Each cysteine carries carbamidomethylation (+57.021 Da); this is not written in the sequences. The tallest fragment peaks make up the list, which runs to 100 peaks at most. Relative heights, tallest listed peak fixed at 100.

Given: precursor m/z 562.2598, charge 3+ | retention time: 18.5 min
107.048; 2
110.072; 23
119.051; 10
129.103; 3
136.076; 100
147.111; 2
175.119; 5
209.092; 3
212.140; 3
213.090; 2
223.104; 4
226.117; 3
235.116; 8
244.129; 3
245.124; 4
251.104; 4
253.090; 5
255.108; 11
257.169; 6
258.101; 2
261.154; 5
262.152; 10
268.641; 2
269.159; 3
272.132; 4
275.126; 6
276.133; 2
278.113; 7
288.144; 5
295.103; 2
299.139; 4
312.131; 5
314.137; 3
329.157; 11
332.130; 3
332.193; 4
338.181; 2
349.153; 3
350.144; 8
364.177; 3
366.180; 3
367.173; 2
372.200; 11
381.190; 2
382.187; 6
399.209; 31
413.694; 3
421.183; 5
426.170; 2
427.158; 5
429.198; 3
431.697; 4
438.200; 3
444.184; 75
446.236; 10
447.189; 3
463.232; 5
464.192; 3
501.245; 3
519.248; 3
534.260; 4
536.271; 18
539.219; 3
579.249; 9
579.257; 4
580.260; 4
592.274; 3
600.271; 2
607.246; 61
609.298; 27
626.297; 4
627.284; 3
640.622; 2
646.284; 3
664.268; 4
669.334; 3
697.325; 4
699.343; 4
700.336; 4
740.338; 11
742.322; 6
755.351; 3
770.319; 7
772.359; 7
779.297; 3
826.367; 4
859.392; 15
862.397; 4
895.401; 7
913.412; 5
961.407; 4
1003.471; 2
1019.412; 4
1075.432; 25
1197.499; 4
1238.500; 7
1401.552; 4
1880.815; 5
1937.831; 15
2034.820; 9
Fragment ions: y1 +K = 147.111; y2 +N = 261.154; y3 +A = 332.193; y4 +N = 446.236; y5 +Y = 609.298; y6 +Y = 772.359; y7 +S = 859.392; b4 = 421.183; b5 +L = 534.260; b6 +Y = 697.325; b7 +E = 826.367; b7^2+ = 413.694; b8 +S = 913.412; y1-H2O = 129.103; y2-NH3 = 244.129; y5-NH3 = 592.274; b3-H2O = 288.144; b8-H2O = 895.401; a6 = 669.334; internal PHD = 350.144; internal PHDL = 463.232; H immonium = 110.072; Y immonium = 136.076
Best match: APHDLYESYYNANK
Confidence: confident, 99%
Theoretical neutral mass: 1683.7529 Da
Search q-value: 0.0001

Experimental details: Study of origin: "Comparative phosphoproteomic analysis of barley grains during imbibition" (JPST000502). Sample conditions: organism: Hordeum vulgare; strain: Golden Promise; material: embryo; extract: phosphopeptide enrichment (HAMMOC, titania). Protein digestion was performed with trypsin. Acquisition instrument: TripleTOF 5600.